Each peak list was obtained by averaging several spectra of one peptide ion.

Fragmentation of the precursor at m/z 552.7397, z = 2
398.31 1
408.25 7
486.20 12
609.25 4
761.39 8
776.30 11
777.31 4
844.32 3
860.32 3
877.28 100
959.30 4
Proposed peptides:
#1 NITS[Phospho]SNFNK [80%]
#2 NITSS[Phospho]NFNK [15%]
#3 NIT[Phospho]SSNFNK [5%]
The fragments leave the site open.
Peak annotations (best match): 398.31 b4-H3PO4 | 408.25 y3 | 609.25 y5 | 776.30 y6 | 777.31 y6 isotope | 844.32 b7 | 877.28 y7

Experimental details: Taxonomy: Plasmodium falciparum. These are CID spectra. Fragments were measured at unit resolution, so match them within 0.5 m/z.